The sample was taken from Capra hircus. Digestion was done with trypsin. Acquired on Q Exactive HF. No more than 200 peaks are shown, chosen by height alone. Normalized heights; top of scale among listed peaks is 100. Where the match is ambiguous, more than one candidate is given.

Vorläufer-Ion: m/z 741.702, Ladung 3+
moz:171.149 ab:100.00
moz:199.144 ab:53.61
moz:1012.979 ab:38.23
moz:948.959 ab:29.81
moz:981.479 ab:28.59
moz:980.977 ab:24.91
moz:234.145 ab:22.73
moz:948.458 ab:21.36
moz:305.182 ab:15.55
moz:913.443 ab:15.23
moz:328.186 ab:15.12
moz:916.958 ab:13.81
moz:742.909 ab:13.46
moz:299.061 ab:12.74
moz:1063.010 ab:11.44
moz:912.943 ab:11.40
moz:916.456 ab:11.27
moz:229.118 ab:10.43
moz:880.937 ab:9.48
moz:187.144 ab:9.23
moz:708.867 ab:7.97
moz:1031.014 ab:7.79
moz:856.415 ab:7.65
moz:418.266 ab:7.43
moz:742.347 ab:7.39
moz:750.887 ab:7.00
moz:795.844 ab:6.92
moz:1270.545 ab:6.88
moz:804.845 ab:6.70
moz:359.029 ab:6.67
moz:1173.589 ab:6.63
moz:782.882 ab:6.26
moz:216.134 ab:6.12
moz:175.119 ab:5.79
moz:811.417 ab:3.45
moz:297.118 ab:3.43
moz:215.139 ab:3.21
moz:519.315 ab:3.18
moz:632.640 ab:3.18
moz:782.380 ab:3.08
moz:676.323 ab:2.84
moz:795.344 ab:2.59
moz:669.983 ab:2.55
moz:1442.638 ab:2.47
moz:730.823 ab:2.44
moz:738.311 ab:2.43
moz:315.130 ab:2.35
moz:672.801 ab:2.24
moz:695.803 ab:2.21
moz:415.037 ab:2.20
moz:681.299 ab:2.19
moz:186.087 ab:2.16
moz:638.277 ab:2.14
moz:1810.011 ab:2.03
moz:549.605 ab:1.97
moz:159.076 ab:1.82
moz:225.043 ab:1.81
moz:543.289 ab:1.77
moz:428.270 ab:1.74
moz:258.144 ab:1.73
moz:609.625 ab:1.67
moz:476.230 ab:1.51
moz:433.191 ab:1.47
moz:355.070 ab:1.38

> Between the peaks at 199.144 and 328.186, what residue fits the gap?
Taking the difference yields 129.042, in agreement with glutamate (E), residue mass 129.043.

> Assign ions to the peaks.
234.145  y2 +SK
305.182  y3 +A
418.266  y4 +L
519.315  y5 +T
811.417  y7 +EY
1173.589  y10 +PHQ
708.867  y12++ +SR
782.380  y13++ +M(ox)
912.943  y15++ +NF
948.458  y16++ +A
632.640  y16+++
1012.979  y17++ +E
199.144  b2 +VV
328.186  b3 +E
216.134  y2-H2O
880.937  y15-CH4SO++
916.456  y16-CH4SO++
980.977  y17-CH4SO++
171.149  a2
159.076  AS internal
186.087  AN internal
187.144  TL-CO internal
215.139  TL internal
229.118  VE internal
297.118  EAN-H2O internal
315.130  EAN internal
913.443  y15++ M+1
916.958  y16-CH4SO++ M+1
948.959  y16++ M+1
981.479  y17-CH4SO++ M+1

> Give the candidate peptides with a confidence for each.
VVEANFM(ox)SRPHQEYTLASK (very high)